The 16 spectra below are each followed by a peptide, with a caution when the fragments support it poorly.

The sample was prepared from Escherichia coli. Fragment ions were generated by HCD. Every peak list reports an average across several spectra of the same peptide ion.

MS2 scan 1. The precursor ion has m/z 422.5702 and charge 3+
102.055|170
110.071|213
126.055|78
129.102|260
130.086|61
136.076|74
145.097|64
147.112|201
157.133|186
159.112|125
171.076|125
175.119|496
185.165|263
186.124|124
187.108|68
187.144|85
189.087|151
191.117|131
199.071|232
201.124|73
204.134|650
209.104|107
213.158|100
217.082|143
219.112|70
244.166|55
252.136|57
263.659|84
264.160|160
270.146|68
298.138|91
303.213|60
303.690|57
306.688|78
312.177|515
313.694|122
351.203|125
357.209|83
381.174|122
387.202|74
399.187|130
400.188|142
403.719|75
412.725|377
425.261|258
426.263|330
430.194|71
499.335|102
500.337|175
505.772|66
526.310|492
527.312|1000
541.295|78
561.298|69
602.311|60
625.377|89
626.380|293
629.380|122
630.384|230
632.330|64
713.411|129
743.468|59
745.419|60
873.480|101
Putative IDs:
- ALAHQLAEEKR (90%)
Peak annotations: 175.119: y1, 110.071: H immonium, 157.133: a2, 102.055: E immonium, 873.480: y7, 541.295: y9(2+), 561.298: y4, 505.772: y8(2+), 632.330: y5, 303.213: y2, 745.419: y6, 252.136: b5-18(2+)

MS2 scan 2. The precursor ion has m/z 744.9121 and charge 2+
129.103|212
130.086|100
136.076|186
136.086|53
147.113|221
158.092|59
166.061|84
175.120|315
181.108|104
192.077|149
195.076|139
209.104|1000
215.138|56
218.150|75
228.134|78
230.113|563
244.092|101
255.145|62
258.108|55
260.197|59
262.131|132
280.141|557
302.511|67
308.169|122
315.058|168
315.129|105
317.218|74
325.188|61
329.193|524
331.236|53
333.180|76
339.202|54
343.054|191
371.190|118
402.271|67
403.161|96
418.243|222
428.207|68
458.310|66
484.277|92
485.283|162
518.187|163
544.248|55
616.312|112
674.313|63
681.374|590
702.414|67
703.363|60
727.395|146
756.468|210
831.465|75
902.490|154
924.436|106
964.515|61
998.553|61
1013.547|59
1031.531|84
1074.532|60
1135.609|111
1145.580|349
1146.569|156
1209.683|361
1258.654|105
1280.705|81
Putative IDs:
- AHAPGAVEPLQSAIK (90%)
Organism: Escherichia coli
Peak annotations: 209.104: b2, 280.141: b3, 1209.683: y12, 147.113: y1, 129.103: y1-18, 756.468: y7, 262.131: b3-18, 181.108: a2, 130.086: y1-17, 484.277: y9-17(2+), 228.134: internal GAV, 325.188: internal PGAV, 260.197: y2, 339.202: internal PLQ, 331.236: y3

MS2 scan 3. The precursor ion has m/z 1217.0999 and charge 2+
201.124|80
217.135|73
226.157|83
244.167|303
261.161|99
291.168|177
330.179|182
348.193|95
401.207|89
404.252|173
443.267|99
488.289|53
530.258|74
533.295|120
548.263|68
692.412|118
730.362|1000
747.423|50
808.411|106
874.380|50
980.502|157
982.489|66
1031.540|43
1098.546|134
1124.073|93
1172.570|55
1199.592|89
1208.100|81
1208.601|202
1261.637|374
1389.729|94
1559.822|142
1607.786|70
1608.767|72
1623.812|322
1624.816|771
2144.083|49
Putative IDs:
- ADGQSGMNLGLKPSTNDTIEIGSK (90%)
Organism: Escherichia coli
Peak annotations: 1261.637: y12, 1208.601: prec-17(2+), 291.168: y3, 404.252: y4, 1559.822: y15, 533.295: y5, 1389.729: y13, 1124.073: y22(2+), 1208.100: prec-18(2+), 1172.570: b12, 874.380: b9, 747.423: y7, 1031.540: y20(2+)

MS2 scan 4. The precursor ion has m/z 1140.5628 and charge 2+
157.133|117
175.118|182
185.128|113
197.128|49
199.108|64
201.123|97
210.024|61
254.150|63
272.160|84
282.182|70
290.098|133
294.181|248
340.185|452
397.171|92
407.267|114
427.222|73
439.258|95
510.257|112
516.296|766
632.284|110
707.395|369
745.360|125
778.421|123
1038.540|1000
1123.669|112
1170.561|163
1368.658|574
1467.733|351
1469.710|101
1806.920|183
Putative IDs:
- ALSDSPELVNSEPYAGGWIFK (99%)
Organism: Escherichia coli
Peak annotations: 1038.540: y9, 1368.658: y12, 340.185: internal PEL, 707.395: y6, 1467.733: y13, 294.181: y2, 1806.920: y16, 290.098: internal SDS, 778.421: y7, 157.133: a2, 407.267: y3, 185.128: b2, 632.284: internal PYAGGW, 201.123: internal LS, 439.258: internal PELV, 272.160: b3, 427.222: internal SPEL, 254.150: b3-18

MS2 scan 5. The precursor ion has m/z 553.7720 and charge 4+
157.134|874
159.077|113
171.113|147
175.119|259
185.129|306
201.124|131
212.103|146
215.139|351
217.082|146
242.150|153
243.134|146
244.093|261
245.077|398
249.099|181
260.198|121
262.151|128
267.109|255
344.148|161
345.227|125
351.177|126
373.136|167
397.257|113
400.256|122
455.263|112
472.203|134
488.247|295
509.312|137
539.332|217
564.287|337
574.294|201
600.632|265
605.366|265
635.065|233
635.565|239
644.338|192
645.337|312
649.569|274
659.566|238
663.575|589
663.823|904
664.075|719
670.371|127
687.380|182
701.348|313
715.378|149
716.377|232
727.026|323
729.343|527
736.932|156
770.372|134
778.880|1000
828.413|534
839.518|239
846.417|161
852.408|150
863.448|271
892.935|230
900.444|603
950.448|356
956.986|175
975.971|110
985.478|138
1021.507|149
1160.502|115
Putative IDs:
- ALGADEVVNSRN[Deamidated]ADEMAAHLK (55%)
- ALGADEVVN[Deamidated]SRNADEMAAHLK (40%)
Positional isomers that this scan does not fully resolve.
Organism: Escherichia coli
Peak annotations (best match): 778.880: y14(2+), 157.134: a2, 828.413: y15(2+), 729.343: y13(2+), 950.448: y17(2+), 185.129: b2, 244.093: internal GAD, 892.935: y16(2+), 539.332: y5, 373.136: internal GADE, 344.148: internal DEV, 242.150: b3, 852.408: b9-17, 985.478: y9, 770.372: y14-17(2+), 670.371: y6, 260.198: y2, 397.257: y3

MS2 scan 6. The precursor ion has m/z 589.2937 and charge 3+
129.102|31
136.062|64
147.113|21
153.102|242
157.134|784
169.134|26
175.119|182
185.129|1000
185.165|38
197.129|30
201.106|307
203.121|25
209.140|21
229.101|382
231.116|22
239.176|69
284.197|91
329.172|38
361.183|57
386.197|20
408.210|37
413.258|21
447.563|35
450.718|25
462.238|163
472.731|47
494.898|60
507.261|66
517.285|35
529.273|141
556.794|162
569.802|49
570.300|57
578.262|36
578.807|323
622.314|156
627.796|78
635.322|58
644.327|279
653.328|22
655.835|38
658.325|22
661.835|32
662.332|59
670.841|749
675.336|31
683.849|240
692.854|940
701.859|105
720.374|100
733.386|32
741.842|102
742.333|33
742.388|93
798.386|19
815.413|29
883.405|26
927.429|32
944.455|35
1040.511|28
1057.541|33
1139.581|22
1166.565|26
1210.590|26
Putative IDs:
- ALVPMVIEQTS[Phospho]RGER (55%)
- ALVPMVIEQT[Phospho]SRGER (45%)
Positional isomers that this scan does not fully resolve.
Organism: Escherichia coli
Peak annotations (best match): 185.129: b2, 692.854: y12-98(2+), 157.134: a2, 229.101: internal PM, 578.807: y10-98(2+), 201.106: internal PM-28, 644.327: y11-98(2+), 175.119: y1, 529.273: y9-98(2+), 741.842: y12(2+), 742.388: y13-98(2+), 284.197: b3, 627.796: y10(2+), 494.898: y12(3+), 361.183: y3, 570.300: internal PMVIE, 472.731: y8-98(2+), 408.210: y7-98(2+), 578.262: y9(2+), 944.455: y8-98, 517.285: y4, 1057.541: y9-98, 742.333: y12(2+) 13C, 197.129: internal VP, 815.413: y7-98, 169.134: internal VP-28, 203.121: internal MV-28, 231.116: internal MV

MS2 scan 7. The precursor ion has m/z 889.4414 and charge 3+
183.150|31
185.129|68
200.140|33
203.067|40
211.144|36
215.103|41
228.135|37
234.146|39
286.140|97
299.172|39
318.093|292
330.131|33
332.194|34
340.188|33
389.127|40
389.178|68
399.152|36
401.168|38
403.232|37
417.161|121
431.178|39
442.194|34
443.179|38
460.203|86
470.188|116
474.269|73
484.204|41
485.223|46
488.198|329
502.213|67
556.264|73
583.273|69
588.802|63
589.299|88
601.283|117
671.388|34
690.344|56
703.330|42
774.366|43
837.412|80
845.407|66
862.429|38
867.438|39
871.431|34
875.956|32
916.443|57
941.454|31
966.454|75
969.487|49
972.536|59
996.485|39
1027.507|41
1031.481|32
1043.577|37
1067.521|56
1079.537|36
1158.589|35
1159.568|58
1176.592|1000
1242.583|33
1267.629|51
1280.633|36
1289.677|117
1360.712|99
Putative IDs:
- ALNADDGKEIWSVSLAEKDGWFSK (90%)
Organism: Escherichia coli
Peak annotations: 185.129: b2, 1067.521: y9, 1267.629: y11, 1027.507: b10, 299.172: b3, 234.146: y2, 996.485: y8, 867.438: y7

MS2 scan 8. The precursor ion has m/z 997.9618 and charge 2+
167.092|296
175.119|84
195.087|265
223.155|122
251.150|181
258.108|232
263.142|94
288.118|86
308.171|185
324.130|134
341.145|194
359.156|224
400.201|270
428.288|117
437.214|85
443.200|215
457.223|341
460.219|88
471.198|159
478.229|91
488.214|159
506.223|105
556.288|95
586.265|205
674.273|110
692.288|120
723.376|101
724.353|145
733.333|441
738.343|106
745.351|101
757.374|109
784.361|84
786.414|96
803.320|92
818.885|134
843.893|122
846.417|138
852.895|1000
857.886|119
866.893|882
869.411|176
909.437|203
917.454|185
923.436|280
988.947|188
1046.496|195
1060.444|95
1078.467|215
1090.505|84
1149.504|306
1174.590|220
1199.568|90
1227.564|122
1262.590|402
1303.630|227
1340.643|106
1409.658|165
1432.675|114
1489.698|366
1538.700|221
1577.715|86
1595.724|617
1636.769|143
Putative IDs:
- AGETFGEEKEAIFEGHIM (99%)
Organism: Escherichia coli
Peak annotations: 866.893: b16(2+), 1595.724: b15, 733.333: y6, 1262.590: b12, 1489.698: y13, 457.223: y4, 1149.504: b11, 167.092: internal GH-28, 923.436: b17(2+), 400.201: y3, 195.087: internal GH, 258.108: b3, 1303.630: y11, 359.156: b4, 1538.700: b14, 1174.590: y10, 1078.467: b10, 586.265: y5, 1046.496: y9, 341.145: b4-18, 988.947: prec-18(2+), 917.454: y8, 308.171: internal GHI, 251.150: internal HI, 869.411: y15(2+), 1409.658: b13, 471.198: internal FEGH, 488.214: b5-18, 1636.769: y14, 846.417: y7, 818.885: y14(2+), 324.130: internal EGH, 223.155: internal HI-28, 692.288: b7, 857.886: b16-18(2+), 1432.675: y12, 674.273: b7-18, 506.223: b5, 745.351: y13(2+), 263.142: y2, 803.320: b8-18, 478.229: a5, 1577.715: b15-18, 288.118: internal GET, 437.214: internal EGHI

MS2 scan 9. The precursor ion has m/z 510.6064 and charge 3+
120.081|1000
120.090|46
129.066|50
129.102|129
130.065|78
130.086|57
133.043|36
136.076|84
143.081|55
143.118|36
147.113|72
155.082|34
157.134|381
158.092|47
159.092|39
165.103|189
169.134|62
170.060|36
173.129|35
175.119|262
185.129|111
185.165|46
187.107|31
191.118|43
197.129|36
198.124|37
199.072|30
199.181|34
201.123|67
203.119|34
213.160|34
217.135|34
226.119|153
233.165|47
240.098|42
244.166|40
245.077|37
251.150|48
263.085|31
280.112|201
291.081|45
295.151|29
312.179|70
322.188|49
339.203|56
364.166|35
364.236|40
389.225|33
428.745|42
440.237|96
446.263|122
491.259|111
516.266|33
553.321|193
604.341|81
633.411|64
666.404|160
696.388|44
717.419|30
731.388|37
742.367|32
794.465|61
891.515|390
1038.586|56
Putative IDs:
- ALFC[Carbamidomethyl]FPQILQHR (99%)
Organism: Escherichia coli
Peak annotations: 120.081: F immonium, 891.515: y7, 157.134: a2, 175.119: y1, 553.321: y4, 666.404: y5, 226.119: internal PQ, 446.263: y7(2+), 185.129: b2, 440.237: y3, 312.179: y2, 794.465: y6, 1038.586: y8, 339.203: internal PQI, 158.092: y1-17, 198.124: internal PQ-28, 133.043: C(cam) immonium, 389.225: y6-17(2+), 295.151: y2-17

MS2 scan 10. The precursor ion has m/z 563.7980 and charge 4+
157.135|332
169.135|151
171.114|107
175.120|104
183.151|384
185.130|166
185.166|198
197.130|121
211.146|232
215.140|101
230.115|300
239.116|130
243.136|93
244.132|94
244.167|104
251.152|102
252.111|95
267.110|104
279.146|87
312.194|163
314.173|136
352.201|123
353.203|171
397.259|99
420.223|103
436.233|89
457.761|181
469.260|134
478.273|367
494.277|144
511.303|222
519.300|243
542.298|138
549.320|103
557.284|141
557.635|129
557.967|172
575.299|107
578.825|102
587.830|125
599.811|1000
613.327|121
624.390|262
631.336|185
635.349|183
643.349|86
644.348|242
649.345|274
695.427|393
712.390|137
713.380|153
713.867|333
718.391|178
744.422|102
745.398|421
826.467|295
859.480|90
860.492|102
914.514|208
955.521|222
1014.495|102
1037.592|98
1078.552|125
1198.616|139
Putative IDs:
- ALEKRPVSSDDVEMAINHIK (99%)
Organism: Escherichia coli
Peak annotations: 599.811: b11(2+), 695.427: b6, 478.273: internal INHI, 713.867: b13(2+), 157.135: a2, 826.467: y7, 649.345: b12(2+), 624.390: y5, 511.303: y4, 185.130: b2, 169.135: internal PV-28, 494.277: y4-17, 1198.616: b11, 542.298: b10(2+), 314.173: b3, 352.201: y9(3+), 197.130: internal PV, 251.152: internal HI, 215.140: internal LE-28, 397.259: y3, 252.111: internal NH, 243.136: internal LE, 436.233: internal AINH

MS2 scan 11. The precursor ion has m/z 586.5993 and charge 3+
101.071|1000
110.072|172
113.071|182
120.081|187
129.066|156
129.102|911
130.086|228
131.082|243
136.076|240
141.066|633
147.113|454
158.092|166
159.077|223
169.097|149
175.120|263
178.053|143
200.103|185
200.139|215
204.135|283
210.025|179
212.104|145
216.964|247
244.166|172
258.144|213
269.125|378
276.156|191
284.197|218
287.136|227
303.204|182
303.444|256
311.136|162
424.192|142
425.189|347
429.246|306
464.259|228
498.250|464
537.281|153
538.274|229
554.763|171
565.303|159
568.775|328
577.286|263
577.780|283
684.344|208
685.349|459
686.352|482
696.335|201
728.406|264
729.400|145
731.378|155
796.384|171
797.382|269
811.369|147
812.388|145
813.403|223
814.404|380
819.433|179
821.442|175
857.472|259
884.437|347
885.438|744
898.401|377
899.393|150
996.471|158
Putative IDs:
- AKQSPNSM[Oxidation]SDMAAFEK (90%)
Peak annotations: 101.071: Q immonium, 129.102: y1-18, 147.113: y1, 898.401: y8, 130.086: y1-17, 200.139: b2, 258.144: y2-18, 696.335: y6, 276.156: y2, 120.081: F immonium, 565.303: y5, 899.393: y8 13C, 811.369: y7

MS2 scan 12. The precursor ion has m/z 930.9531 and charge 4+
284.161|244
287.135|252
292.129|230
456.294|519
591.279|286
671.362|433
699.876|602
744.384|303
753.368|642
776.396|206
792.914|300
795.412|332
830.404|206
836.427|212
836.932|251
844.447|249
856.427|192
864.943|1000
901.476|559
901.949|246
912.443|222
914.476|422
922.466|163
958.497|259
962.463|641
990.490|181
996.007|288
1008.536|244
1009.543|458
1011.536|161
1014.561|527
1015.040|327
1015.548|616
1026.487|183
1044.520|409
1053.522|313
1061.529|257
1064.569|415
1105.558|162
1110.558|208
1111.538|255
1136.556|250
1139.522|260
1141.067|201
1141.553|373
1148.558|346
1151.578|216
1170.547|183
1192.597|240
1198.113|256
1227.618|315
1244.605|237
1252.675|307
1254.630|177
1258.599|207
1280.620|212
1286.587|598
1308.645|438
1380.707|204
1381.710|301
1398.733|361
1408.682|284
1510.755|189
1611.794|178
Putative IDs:
- ADGAYLYDVDGKAYIDYVGSWGPMVLGHNHPAIR (90%)
Organism: Escherichia coli
Peak annotations: 864.943: y16(2+), 1015.548: y9 13C, 699.876: y13(2+), 901.476: y8, 1014.561: y9, 456.294: y4, 671.362: y12(2+), 914.476: y17(2+), 1044.520: y19-18(2+), 1398.733: y13, 1053.522: y19(2+), 1381.710: y13-17, 792.914: y14(2+), 996.007: y18(2+), 591.279: b6, 836.932: y15(2+) 13C, 844.447: y7, 292.129: internal GAY, 836.427: y15(2+), 856.427: y16-17(2+)

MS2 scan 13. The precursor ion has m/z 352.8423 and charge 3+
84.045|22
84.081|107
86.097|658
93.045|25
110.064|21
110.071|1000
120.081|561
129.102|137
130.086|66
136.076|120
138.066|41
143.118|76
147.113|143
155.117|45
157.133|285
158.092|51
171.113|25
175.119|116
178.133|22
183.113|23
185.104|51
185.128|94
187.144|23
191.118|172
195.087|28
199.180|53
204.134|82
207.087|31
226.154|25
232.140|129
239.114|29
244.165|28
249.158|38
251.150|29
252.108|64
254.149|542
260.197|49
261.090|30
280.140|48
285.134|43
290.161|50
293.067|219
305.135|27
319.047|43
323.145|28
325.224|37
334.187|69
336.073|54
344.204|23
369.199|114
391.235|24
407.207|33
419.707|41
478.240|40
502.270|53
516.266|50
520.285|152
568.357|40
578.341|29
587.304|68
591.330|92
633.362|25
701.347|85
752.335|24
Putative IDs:
- AFHNAFHGR (99%)
Organism: Escherichia coli
Peak annotations: 110.071: H immonium, 120.081: F immonium, 191.118: a2, 232.140: y2, 175.119: y1, 369.199: y3, 701.347: y6, 587.304: y5, 158.092: y1-17, 185.104: y3(2+), 516.266: y4, 280.140: y7(3+), 419.707: y7(2+), 323.145: internal HNA

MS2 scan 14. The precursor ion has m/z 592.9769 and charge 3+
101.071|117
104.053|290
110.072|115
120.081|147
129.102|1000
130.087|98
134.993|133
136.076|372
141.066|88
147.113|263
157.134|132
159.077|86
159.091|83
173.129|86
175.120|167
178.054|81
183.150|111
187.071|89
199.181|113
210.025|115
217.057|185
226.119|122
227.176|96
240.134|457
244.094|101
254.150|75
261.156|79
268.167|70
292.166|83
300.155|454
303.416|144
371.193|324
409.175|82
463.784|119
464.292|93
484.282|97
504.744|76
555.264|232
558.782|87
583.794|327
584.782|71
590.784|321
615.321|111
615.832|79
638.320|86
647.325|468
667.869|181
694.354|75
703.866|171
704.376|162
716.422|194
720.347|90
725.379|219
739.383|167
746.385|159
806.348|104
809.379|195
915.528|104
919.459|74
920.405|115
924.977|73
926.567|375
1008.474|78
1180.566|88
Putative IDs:
- ADIAIIATAQN[Deamidated]GNKM[Oxidation]TK (90%)
- ADIAIIATAQNGN[Deamidated]KM[Oxidation]TK (5%)
Positional isomers that this scan does not fully resolve.
Organism: Escherichia coli
Peak annotations (best match): 129.102: y1-18, 647.325: y12(2+), 300.155: b3, 371.193: b4, 590.784: y11(2+), 104.053: M immonium, 147.113: y1, 555.264: y10(2+), 809.379: y7, 703.866: y13(2+), 739.383: y14(2+), 704.376: y13(2+) 13C, 101.071: Q immonium, 920.405: y8-17, 615.321: y12-64(2+), 130.087: y1-17, 484.282: b5, 187.071: b2, 1180.566: y11, 558.782: y11-64(2+), 159.077: a2, 638.320: y12-18(2+), 615.832: y12-64(2+) 13C, 1008.474: y9, 504.744: y9(2+), 694.354: y6

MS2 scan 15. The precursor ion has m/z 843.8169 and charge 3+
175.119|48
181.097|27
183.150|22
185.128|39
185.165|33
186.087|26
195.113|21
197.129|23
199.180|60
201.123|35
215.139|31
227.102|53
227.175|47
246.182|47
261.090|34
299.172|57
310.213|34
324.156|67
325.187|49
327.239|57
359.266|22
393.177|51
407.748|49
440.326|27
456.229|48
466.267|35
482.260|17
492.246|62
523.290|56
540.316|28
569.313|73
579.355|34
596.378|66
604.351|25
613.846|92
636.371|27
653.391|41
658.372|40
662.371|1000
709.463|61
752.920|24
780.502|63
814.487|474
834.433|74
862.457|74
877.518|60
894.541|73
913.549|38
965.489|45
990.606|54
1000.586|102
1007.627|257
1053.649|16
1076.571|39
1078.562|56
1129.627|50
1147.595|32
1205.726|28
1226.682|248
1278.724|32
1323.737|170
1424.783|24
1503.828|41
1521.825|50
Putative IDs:
- AGLLLQLAN[Deamidated]LPTPPESVPINMLVK (99%)
Organism: Escherichia coli
Peak annotations: 662.371: y12(2+), 814.487: y7, 1226.682: y11, 1323.737: y12, 1000.586: y9, 613.846: y11(2+), 569.313: internal PINML, 324.156: internal PPE, 596.378: b6, 780.502: b8, 709.463: b7, 877.518: b9-18, 199.180: internal LL-28, 990.606: b10-18, 227.102: internal PE, 1129.627: y10, 1521.825: y14, 325.187: internal PIN, 407.748: y7(2+), 456.229: internal PINM, 246.182: y2, 227.175: internal LL, 1503.828: y14-18, 185.128: internal LA, 913.549: y8, 310.213: internal VPI, 579.355: b6-17, 604.351: y5, 1424.783: y13, 197.129: internal VP, 359.266: y3, 195.113: internal PP

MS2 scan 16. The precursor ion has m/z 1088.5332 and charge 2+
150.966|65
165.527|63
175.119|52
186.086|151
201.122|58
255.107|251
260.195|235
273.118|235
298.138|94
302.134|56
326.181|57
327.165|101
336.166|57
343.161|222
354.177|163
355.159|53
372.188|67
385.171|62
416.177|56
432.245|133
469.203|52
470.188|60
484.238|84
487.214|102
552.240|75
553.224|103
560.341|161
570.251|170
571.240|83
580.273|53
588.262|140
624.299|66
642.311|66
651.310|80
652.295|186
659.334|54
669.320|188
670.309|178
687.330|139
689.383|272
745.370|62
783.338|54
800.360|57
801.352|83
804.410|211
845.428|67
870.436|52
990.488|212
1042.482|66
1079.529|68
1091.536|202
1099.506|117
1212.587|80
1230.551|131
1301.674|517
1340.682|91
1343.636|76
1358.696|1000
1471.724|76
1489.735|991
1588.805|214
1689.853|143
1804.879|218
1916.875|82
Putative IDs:
- ANSVDTVMGPLTWDEKGDLK (99%)
Organism: Escherichia coli
Peak annotations: 1358.696: y12, 1489.735: y13, 1301.674: y11, 689.383: y6, 255.107: b3-18, 273.118: b3, 260.195: y2, 1804.879: y16, 1588.805: y14, 990.488: y8, 804.410: y7, 1091.536: y9, 669.320: b7-18, 670.309: b7-17, 570.251: b6-18, 354.177: b4-18, 560.341: y5, 186.086: b2, 1689.853: y15, 588.262: b6, 687.330: b7, 432.245: y4, 487.214: b5, 1340.682: y12-18, 801.352: b8-17, 571.240: b6-17, 1916.875: b18, 1471.724: y13-18, 1079.529: prec-18(2+), 372.188: b4, 845.428: y15(2+), 745.370: y13(2+), 470.188: b5-17, 201.122: internal TV, 800.360: b8-18, 302.134: internal SVD, 416.177: internal NSVD, 659.334: a7, 355.159: b4-17, 469.203: b5-18